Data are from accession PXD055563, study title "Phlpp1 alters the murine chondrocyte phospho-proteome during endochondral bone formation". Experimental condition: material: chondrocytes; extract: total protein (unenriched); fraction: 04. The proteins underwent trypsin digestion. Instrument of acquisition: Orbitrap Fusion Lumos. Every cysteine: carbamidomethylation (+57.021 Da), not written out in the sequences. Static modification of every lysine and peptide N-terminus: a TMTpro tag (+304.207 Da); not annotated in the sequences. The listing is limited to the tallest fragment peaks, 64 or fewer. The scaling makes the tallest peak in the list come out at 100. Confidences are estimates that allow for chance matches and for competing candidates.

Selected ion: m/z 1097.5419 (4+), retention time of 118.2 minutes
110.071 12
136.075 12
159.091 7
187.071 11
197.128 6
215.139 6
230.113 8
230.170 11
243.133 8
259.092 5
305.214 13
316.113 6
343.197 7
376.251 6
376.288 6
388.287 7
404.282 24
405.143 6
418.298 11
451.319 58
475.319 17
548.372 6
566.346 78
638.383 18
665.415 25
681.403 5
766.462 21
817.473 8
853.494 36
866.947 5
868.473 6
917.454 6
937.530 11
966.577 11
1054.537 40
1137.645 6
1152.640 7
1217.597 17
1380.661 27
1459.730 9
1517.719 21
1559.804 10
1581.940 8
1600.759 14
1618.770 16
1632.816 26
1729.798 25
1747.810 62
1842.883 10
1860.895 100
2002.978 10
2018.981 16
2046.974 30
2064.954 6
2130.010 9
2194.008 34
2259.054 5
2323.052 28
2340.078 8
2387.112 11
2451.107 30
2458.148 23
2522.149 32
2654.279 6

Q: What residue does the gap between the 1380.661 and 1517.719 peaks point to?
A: Taking the difference yields 137.058, in agreement with histidine (H), residue mass 137.059.

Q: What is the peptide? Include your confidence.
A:
#1 VAYTEADYYHTELWM[Oxidation]EQALTQLEEGELSTVDK	99%

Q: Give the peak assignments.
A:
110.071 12 H immonium
136.075 12 Y immonium
159.091 7 W immonium
187.071 11 int(AD)
197.128 6 int(LT-H2O)
215.139 6 int(LT)
230.113 8 int(TQ)
230.170 11 ?
243.133 8 int(EL)
259.092 5 int(EE)
305.214 13 intact tag
316.113 6 int(EAD)
343.197 7 int(LTQ)
376.251 6 ?
376.288 6 a1+
388.287 7 ?
404.282 24 b1+
405.143 6 int(M[Oxidation]EQ)
418.298 11 ?
451.319 58 y1+
475.319 17 b2+
548.372 6 ?
566.346 78 y2+
638.383 18 b3+
665.415 25 y3+
681.403 5 ?
766.462 21 y4+
817.473 8 ?
853.494 36 y5+
866.947 5 ?
868.473 6 b5+
917.454 6 ?
937.530 11 ?
966.577 11 y6+
1054.537 40 b7+
1137.645 6 ?
1152.640 7 y8+
1217.597 17 b8+
1380.661 27 b9+
1459.730 9 ?
1517.719 21 b10+
1559.804 10 ?
1581.940 8 ?
1600.759 14 b11-H2O+
1618.770 16 b11+
1632.816 26 ?
1729.798 25 b12-H2O+
1747.810 62 b12+
1842.883 10 b13-H2O+
1860.895 100 b13+
2002.978 10 ?
2018.981 16 a14+
2046.974 30 b14+
2064.954 6 ?
2130.010 9 b15-CH4SO+
2194.008 34 b15+
2259.054 5 b16-CH4SO+
2323.052 28 b16+
2340.078 8 ?
2387.112 11 b17-CH4SO+
2451.107 30 b17+
2458.148 23 b18-CH4SO+
2522.149 32 b18+
2654.279 6 ?

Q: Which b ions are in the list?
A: b1, b2, b3, b5, b7, b8, b9, b10, b11, b12, b13, b14, b15, b16, b17 and b18.

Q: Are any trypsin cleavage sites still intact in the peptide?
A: None present.

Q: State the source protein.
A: Prolyl 4-hydroxylase subunit alpha-1 (P4ha1, Q60715), residues 173 to 204.

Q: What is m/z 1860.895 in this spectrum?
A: m/z 1860.895 is labelled b13+, which refers to the first 13 residues (VAYTEADYYHTEL), charge 1+.